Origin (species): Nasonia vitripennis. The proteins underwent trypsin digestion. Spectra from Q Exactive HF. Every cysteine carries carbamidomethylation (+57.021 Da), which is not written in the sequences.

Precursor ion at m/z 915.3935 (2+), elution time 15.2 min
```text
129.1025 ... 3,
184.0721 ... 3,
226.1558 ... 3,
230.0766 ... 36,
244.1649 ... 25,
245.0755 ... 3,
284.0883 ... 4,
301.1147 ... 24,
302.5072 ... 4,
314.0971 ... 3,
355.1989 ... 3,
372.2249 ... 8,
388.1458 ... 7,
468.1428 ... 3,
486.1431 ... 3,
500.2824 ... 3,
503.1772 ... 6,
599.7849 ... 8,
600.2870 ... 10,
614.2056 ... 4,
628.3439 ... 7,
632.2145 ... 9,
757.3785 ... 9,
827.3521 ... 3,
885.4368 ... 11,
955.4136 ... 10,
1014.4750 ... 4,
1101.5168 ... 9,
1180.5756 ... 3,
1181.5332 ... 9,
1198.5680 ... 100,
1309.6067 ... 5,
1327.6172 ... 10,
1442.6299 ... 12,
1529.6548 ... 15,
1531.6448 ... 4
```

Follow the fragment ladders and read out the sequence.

At charge 2+, a precursor m/z of 915.3935 gives a neutral mass of 1828.772 Da.

y series, reading in from the C-terminus, initial value water plus a proton (19.018):
y2 244.1649: +225.1471 = possibly K + P
y3 372.2249: +128.0600 = Q
y4 500.2824: +128.0575 = Q
y5 628.3439: +128.0615 = Q
y6 757.3785: +129.0346 = E
y7 885.4368: +128.0583 = Q
y8 1014.4750: +129.0382 = E
y9 1101.5168: +87.0418 = S
y10 1198.5680: +97.0512 = P
y11 1327.6172: +129.0492 = E
y12 1442.6299: +115.0127 = D
y13 1529.6548: +87.0249 = S
Gap from the last y ion to MH+: 300.12 = possibly H + Y, or N + W

From a start of one proton (1.007), the b ions read from the N-terminal end:
b2 230.0766: +229.0693 = possibly D + N
b3 301.1147: +71.0381 = A
b4 388.1458: +87.0311 = S
b5 503.1772: +115.0314 = D
b6 632.2145: +129.0373 = E

From these steps alone: [gap 229.0693]ASDEPSEQEQQQ[gap 225.1471].

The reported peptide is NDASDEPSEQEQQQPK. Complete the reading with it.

229.0693 Da is ND, whose residues add up to 229.070.
225.1471 Da is PK, whose residues add up to 225.148.
The peptide's calculated mass is 1828.771 Da.

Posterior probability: 99%
Fragment assignments: 129.10 [y1-H2O] | 226.16 [y2-H2O] | 230.08 [b2] | 244.16 [y2] | 245.08 [internal DE] | 284.09 [b3-NH3] | 301.11 [b3] | 355.20 [y3-NH3] | 372.22 [y3] | 388.15 [b4] | 486.14 [b5-NH3] | 500.28 [y4] | 503.18 [b5] | 599.78 [y10++] | 600.29 [y10++ 13C] | 614.21 [b6-H2O] | 628.34 [y5] | 632.21 [b6] | 757.38 [y6] | 885.44 [y7] | 1014.48 [y8] | 1101.52 [y9] | 1180.58 [y10-H2O] | 1181.53 [y10-NH3] | 1198.57 [y10] | 1309.61 [y11-H2O] | 1327.62 [y11] | 1442.63 [y12] | 1529.65 [y13]